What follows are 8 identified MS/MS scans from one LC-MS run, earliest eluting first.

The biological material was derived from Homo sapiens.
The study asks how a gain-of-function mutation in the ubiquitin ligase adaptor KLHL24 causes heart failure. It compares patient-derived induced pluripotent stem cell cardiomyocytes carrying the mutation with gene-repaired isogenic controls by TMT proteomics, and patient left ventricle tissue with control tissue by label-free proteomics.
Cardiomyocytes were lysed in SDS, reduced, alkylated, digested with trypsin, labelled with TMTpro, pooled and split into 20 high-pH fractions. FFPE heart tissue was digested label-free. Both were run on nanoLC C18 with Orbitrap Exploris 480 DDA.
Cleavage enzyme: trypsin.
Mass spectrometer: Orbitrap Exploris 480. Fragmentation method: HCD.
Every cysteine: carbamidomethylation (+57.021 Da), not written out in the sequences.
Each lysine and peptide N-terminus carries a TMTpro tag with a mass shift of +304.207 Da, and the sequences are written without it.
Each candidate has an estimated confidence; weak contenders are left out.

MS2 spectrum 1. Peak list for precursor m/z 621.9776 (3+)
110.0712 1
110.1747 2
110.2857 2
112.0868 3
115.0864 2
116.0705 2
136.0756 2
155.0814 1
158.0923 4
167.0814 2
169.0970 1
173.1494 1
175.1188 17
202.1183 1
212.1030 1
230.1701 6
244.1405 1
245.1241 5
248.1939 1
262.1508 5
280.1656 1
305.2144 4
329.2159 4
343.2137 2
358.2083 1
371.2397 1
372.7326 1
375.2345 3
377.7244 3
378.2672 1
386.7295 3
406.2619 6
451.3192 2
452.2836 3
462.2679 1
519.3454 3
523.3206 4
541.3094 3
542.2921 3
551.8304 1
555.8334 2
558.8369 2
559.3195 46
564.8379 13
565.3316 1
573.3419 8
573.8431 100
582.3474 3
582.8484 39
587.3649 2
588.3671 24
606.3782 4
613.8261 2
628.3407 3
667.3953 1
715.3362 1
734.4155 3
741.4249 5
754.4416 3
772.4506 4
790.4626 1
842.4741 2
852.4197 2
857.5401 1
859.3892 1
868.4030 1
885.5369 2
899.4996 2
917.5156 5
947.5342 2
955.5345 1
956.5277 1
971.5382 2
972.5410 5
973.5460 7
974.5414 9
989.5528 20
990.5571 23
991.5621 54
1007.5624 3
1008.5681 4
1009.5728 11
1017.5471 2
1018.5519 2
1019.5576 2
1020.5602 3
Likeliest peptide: FAPGGVGDSGPGEEQR
Conf.: 0.90
Not ruled out: none
Mass error: +1.4 ppm
Order not shown by the fragments: P3-G5, V6-D8, S9-G10, P11-Q15
Fragment annotation:
  175.1188 y1
  715.3362 y6
  859.3892 y8
  452.2836 b1
  523.3206 b2
  734.4155 b5
  158.0923 y1-NH3
  112.0868 R-NH3 immonium
  305.2144 whole tag

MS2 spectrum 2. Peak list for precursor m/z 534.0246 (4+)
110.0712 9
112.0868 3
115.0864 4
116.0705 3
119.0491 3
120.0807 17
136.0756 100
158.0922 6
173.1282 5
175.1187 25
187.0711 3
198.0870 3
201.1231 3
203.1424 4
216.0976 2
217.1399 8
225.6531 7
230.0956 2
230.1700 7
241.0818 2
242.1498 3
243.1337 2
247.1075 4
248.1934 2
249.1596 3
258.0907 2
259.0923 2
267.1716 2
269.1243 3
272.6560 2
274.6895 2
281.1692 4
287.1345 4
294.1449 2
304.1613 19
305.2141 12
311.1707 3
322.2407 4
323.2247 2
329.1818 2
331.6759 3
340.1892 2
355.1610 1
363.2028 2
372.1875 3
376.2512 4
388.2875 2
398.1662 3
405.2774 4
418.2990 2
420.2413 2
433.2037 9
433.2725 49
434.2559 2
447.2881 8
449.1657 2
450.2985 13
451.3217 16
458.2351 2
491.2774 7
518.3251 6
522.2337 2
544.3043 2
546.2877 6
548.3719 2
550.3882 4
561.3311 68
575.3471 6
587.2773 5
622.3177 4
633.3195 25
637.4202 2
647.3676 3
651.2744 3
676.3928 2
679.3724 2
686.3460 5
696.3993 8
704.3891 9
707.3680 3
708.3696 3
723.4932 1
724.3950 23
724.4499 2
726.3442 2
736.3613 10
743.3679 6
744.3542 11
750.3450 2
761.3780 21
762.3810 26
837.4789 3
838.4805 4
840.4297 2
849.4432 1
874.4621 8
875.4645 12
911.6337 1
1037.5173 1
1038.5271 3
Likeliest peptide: AAAGEFADDPCSSVK
Conf.: 0.90
Not ruled out: none
Mass error: -0.6 ppm
Order not shown by the fragments: F6-D8, D9-C11
Fragment annotation:
  451.3217 y1
  550.3882 y2
  637.4202 y3
  724.4499 y4
  376.2512 b1
  447.2881 b2
  518.3251 b3
  575.3471 b4
  704.3891 b5
  1037.5173 b8
  676.3928 a5
  120.0807 F immonium
  305.2141 whole tag
Probably mixed in: QQYLQSIEER (3+, m/z 533.29): y1 175.1187, y2 304.1613, y3 433.2037, y4 546.2877, b2 561.3311, y5 633.3195, b3 724.3950, y6 761.3780, b4 837.4789, y7 874.4621

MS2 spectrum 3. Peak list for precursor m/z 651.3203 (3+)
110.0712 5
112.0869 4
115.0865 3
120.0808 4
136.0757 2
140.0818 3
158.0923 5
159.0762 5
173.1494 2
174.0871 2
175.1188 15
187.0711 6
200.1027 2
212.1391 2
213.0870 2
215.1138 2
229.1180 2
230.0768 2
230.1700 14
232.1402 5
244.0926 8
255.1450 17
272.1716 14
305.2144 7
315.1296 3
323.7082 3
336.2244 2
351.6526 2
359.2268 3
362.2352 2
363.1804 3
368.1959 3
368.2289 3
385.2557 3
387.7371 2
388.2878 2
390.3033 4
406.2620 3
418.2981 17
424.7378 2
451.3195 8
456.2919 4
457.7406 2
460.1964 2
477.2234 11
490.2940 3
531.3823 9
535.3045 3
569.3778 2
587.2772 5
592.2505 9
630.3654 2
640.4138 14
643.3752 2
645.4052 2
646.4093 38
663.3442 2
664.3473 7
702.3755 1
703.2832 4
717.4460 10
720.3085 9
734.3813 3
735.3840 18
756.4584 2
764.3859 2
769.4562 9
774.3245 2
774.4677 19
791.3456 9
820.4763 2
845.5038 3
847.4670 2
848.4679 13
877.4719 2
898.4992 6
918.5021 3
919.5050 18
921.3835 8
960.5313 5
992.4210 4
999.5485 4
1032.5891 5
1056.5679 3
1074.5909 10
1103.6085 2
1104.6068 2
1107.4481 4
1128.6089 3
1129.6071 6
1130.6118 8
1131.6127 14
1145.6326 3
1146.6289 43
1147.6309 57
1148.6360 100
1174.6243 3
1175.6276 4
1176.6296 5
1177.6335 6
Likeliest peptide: LLDAGADANAQDNM[Oxidation]GR
Conf.: 0.99
Not ruled out: none
Mass error: +0.0 ppm
Order not shown by the fragments: N9-M14
Fragment annotation:
  175.1188 y1
  232.1402 y2
  921.3835 y8
  992.4210 y9
  1107.4481 y10
  418.2981 b1
  531.3823 b2
  646.4093 b3
  717.4460 b4
  774.4677 b5
  845.5038 b6
  960.5313 b7
  158.0923 y1-NH3
  215.1138 y2-NH3
  756.4584 b5-H2O
  390.3033 a1
  200.1027 internal-AGA
  244.0926 internal-DAG
  315.1296 internal-AQD
  112.0869 R-NH3 immonium
  305.2144 whole tag

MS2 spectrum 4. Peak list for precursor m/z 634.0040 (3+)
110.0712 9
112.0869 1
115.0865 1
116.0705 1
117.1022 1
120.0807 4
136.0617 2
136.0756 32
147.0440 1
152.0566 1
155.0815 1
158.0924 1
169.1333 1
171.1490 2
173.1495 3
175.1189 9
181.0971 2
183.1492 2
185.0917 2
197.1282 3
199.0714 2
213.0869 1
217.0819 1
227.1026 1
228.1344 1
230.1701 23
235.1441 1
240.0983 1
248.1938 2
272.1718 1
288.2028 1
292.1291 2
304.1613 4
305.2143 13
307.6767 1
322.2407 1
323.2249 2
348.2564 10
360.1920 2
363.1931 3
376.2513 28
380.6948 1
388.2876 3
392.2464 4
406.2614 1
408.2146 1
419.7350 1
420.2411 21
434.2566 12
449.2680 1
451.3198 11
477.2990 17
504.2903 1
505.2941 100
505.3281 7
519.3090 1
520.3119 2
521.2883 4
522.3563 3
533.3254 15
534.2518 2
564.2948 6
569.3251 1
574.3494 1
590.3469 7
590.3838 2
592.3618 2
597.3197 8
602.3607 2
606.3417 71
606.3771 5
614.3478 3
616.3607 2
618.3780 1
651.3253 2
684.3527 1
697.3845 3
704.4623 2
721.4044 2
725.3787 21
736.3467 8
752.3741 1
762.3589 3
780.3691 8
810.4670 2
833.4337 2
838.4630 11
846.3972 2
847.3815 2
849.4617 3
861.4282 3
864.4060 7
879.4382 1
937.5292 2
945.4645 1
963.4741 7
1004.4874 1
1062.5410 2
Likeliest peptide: EYQLVVQTTTEER
Conf.: 0.99
Not ruled out: none
Mass error: -0.4 ppm
Order not shown by the fragments: T10-E11
Fragment annotation:
  175.1189 y1
  304.1613 y2
  534.2518 y4
  736.3467 y6
  864.4060 y7
  963.4741 y8
  1062.5410 y9
  434.2566 b1
  597.3197 b2
  725.3787 b3
  838.4630 b4
  937.5292 b5
  158.0924 y1-NH3
  846.3972 y7-H2O
  847.3815 y7-NH3
  945.4645 y8-H2O
  406.2614 a1
  569.3251 a2
  697.3845 a3
  810.4670 a4
  112.0869 R-NH3 immonium
  136.0756 Y immonium
  305.2143 whole tag

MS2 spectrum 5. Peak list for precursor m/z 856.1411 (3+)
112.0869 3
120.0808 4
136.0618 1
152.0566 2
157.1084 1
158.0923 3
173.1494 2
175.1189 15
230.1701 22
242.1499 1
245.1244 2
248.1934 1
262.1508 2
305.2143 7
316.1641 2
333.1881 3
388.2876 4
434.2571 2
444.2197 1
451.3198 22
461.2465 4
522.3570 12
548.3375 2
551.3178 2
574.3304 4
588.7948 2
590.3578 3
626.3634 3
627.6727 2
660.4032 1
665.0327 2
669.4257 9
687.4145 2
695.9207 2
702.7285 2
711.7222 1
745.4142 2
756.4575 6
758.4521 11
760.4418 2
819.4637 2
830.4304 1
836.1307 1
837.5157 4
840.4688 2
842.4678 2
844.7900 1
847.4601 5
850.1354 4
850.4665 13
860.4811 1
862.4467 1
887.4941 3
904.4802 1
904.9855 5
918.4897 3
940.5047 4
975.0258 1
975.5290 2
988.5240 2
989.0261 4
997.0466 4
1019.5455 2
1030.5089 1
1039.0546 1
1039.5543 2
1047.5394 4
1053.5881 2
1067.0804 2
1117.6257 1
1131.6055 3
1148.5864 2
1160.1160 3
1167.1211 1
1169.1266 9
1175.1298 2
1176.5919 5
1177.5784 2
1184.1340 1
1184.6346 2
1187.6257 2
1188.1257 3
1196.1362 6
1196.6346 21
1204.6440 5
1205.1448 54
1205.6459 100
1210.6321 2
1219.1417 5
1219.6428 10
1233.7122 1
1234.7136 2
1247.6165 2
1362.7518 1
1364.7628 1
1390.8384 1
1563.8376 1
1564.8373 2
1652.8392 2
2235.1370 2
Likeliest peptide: ERQEAEEAKEALLQASR
Conf.: 0.99
Not ruled out: none
Mass error: +0.3 ppm
Order not shown by the fragments: Q3-E4
Fragment annotation:
  175.1189 y1
  262.1508 y2
  333.1881 y3
  461.2465 y4
  574.3304 y5
  687.4145 y6
  758.4521 y7
  887.4941 y8
  660.4032 y9(2+)
  1390.8384 y10
  695.9207 y10(2+)
  760.4418 y11(2+)
  860.4811 y13(2+)
  989.0261 y15(2+)
  1067.0804 y16(2+)
  711.7222 y16(3+)
  434.2571 b1
  590.3578 b2
  847.4601 b4
  918.4897 b5
  1047.5394 b6
  1176.5919 b7
  588.7948 b7(2+)
  1247.6165 b8
  840.4688 b9(2+)
  904.9855 b10(2+)
  940.5047 b11(2+)
  997.0466 b12(2+)
  1053.5881 b13(2+)
  1117.6257 b14(2+)
  157.1084 y1-H2O
  158.0923 y1-NH3
  245.1244 y2-NH3
  316.1641 y3-NH3
  444.2197 y4-NH3
  830.4304 b4-NH3
  1030.5089 b6-NH3
  988.5240 b12-NH3(2+)
  819.4637 a4
  1019.5455 a6
  1148.5864 a7
  850.1354 p-H2O(3+)
  850.4665 p-NH3(3+)
  112.0869 R-NH3 immonium
  305.2143 whole tag

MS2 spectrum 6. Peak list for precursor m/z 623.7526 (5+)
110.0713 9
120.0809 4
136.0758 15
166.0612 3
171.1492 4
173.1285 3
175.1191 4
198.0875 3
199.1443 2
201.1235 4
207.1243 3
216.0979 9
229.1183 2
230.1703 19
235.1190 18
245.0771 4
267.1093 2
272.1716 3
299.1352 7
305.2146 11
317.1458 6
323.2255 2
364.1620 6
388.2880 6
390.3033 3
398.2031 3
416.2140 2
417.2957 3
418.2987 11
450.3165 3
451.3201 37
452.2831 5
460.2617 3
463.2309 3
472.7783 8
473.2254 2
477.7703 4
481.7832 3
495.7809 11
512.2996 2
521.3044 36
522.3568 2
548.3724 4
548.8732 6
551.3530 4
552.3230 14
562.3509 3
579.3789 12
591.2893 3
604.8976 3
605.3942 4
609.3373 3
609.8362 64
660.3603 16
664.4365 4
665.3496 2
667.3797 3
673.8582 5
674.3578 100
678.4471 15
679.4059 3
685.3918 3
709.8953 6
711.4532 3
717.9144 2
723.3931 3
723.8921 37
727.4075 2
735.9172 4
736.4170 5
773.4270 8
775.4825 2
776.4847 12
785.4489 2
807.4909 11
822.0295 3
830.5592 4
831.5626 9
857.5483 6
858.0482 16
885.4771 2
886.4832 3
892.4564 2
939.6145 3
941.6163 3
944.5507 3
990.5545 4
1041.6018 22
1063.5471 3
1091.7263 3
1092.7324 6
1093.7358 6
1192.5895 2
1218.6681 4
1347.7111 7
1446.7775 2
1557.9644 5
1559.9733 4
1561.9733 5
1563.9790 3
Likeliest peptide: RIEESAIDEVVVTNTIPHEVQK
Conf.: 0.99
Not ruled out: none
Mass error: +1.6 ppm
Order not shown by the fragments: I2-S5, N14-I16
Fragment annotation:
  451.3201 y1
  579.3789 y2
  678.4471 y3
  807.4909 y4
  944.5507 y5
  472.7783 y5(2+)
  1041.6018 y6
  521.3044 y6(2+)
  685.3918 y9(2+)
  735.9172 y10(2+)
  785.4489 y11(2+)
  885.4771 y21(3+)
  460.2617 b5(2+)
  990.5545 b6
  495.7809 b6(2+)
  552.3230 b7(2+)
  1218.6681 b8
  609.8362 b8(2+)
  1347.7111 b9
  674.3578 b9(2+)
  1446.7775 b10
  723.8921 b10(2+)
  773.4270 b11(2+)
  562.3509 y2-NH3
  512.2996 y6-H2O(2+)
  727.4075 y10-NH3(2+)
  665.3496 b9-H2O(2+)
  171.1492 internal-VV-CO
  173.1285 internal-VT-CO
  198.0875 internal-TN-H2O
  199.1443 internal-VV
  201.1235 internal-VT
  207.1243 internal-PH-CO
  216.0979 internal-TN
  229.1183 internal-ID
  235.1190 internal-PH
  245.0771 internal-DE
  267.1093 internal-HE
  299.1352 internal-TNT-H2O
  317.1458 internal-TNT
  364.1620 internal-PHE
  416.2140 internal-VTNT
  463.2309 internal-PHEV
  591.2893 internal-PHEVQ
  110.0713 H immonium
  305.2146 whole tag
  736.4170 y10(2+) 13C

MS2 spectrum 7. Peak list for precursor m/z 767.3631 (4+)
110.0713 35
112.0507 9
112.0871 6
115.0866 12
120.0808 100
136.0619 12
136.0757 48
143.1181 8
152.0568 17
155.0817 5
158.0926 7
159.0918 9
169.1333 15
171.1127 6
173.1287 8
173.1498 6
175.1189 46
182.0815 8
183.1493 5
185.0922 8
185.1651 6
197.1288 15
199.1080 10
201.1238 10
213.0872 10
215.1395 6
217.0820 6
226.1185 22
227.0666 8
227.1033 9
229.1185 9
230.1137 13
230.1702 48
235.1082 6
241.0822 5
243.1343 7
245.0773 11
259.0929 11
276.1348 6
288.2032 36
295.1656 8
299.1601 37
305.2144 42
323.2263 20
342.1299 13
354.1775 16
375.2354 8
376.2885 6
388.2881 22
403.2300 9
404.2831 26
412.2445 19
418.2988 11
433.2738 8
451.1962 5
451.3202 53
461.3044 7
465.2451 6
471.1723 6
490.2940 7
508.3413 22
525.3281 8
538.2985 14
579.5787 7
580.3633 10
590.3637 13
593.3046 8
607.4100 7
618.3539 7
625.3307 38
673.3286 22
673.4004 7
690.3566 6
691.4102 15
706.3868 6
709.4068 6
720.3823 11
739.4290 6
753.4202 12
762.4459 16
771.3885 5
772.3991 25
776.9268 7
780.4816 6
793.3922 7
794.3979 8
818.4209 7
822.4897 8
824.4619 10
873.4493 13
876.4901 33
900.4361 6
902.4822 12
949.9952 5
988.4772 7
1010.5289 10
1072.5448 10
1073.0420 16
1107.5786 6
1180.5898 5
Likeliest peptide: VWTANPQQFVEDEDDDTFSYTVR
Conf.: 0.99
Not ruled out: none
Mass error: +0.6 ppm
Order not shown by the fragments: P6-D15, T21-V22
Fragment annotation:
  175.1189 y1
  375.2354 y3
  538.2985 y4
  625.3307 y5
  772.3991 y6
  873.4493 y7
  988.4772 y8
  404.2831 b1
  590.3637 b2
  691.4102 b3
  762.4459 b4
  876.4901 b5
  158.0926 y1-NH3
  673.4004 b3-H2O
  376.2885 a1
  354.1775 internal-PQQ
  112.0871 R-NH3 immonium
  120.0808 F immonium
  136.0757 Y immonium
  159.0918 W immonium
  305.2144 whole tag

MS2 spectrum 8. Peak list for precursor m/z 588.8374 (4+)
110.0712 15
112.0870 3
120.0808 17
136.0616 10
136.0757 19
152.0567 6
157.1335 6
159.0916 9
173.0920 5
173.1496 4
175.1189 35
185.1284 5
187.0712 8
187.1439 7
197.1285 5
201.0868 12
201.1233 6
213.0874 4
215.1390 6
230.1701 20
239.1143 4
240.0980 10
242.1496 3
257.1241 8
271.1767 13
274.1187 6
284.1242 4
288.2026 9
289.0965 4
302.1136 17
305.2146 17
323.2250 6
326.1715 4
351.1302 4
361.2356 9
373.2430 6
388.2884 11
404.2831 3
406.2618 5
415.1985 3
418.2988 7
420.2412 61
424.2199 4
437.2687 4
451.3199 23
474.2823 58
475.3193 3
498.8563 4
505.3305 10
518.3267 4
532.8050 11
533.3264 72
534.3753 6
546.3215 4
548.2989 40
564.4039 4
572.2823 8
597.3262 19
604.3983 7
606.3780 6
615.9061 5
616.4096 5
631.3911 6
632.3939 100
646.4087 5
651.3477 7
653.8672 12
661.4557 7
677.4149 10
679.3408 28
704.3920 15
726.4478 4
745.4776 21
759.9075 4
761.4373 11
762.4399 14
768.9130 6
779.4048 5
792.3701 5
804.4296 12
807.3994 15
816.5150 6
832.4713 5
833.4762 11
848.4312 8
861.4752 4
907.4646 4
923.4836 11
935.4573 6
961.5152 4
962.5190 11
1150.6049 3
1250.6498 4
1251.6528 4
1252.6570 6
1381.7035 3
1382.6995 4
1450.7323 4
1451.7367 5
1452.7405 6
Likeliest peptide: DIVIAETLEDLDRNK
Conf.: 0.99
Not ruled out: none
Mass error: +0.5 ppm
Order not shown by the fragments: D10-D12, R13-N14
Fragment annotation:
  451.3199 y1
  361.2356 y3(2+)
  532.8050 y6(2+)
  597.3262 y7(2+)
  653.8672 y8(2+)
  704.3920 y9(2+)
  768.9130 y10(2+)
  804.4296 y11(2+)
  420.2412 b1
  533.3264 b2
  632.3939 b3
  745.4776 b4
  816.5150 b5
  759.9075 y10-H2O(2+)
  505.3305 a2
  604.3983 a3
  112.0870 R-NH3 immonium
  305.2146 whole tag